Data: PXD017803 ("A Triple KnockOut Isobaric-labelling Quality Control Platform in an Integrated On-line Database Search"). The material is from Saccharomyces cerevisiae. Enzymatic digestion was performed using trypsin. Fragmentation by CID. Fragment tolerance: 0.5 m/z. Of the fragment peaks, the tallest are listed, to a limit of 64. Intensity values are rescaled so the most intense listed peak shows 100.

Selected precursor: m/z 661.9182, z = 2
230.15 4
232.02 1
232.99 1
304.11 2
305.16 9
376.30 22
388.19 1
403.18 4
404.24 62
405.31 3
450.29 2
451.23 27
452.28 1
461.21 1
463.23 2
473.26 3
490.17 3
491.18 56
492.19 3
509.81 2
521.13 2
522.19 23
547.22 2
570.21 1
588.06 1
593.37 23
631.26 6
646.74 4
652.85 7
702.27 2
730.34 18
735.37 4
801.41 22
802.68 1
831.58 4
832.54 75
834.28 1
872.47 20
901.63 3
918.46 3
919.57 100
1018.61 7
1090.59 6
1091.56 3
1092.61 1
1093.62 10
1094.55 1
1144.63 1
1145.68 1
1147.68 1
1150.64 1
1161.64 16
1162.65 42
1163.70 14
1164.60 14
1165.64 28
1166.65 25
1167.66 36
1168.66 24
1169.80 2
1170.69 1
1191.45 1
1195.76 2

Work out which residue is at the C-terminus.
K (lysine).

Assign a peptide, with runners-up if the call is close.
[+304.2054]-VSPAAAAK[+304.2054] (99%)

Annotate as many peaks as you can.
{"y1": 451.23, "y2": 522.19, "y3": 593.37, "y5": 735.37, "y6": 832.54, "y7": 919.57, "b1": 404.24, "b2": 491.18, "b5": 730.34, "b6": 801.41, "b7": 872.47, "y7-18": 901.63, "b2-18": 473.26, "a1": 376.30, "a2": 463.23, "a4": 631.26, "precursor-18^2+": 652.85, "b1 13C": 405.31, "y1 13C": 452.28, "b2 13C": 492.19}

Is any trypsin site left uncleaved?
There are none.

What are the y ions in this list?
y1, y2, y3, y5, y6 and y7.

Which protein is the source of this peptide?
Small ribosomal subunit protein eS26B (RPS26B, P39939), residues 109 to 116.

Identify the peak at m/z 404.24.
m/z 404.24 is assigned as b1, that is, the first residue (V), charge 1+.